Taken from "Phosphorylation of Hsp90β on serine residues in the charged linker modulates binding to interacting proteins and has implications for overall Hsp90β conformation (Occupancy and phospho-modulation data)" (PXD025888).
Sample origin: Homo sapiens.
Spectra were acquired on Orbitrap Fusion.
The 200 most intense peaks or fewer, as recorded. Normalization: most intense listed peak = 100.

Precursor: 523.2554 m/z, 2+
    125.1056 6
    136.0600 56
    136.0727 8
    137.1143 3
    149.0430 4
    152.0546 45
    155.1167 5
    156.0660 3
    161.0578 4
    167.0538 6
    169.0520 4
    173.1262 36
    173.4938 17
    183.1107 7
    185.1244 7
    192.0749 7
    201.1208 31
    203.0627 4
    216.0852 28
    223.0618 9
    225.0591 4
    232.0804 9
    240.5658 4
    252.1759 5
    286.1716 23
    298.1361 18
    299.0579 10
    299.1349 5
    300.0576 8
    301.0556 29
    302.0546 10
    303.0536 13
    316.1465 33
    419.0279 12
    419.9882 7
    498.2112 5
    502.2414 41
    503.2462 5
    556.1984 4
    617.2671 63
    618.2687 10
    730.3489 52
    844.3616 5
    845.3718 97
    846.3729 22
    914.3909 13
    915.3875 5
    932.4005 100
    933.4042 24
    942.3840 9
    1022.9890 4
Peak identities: 932.4005 y8 | 845.3718 y7 | 617.2671 y5 | 730.3489 y6 | 502.2414 y4 | 173.1262 a2 | 316.1465 b3 | 201.1208 b2 | 933.4042 y8 13C | 286.1716 y2 | 846.3729 y7 13C | 298.1361 b3-H2O | 914.3909 y8-H2O | 618.2687 y5 13C | 185.1244 y1 | 183.1107 b2-H2O | 915.3875 y8-H2O 13C | 503.2462 y4 13C | 299.1349 b3-H2O 13C | 203.0627 int. SD
Best hit: LSDLDSETR(+10.01) (secure, 99%)
Formula: C35[13C]6H70N8[15N]4O19 | Monoisotopic mass: 1044.4963 Da | Precursor error: -0.0 ppm | From protein: Nuclear migration protein nudC (NUDC, Q9Y266) | Residues: 276-284 | Order not fixed by the main ion series: S6-E7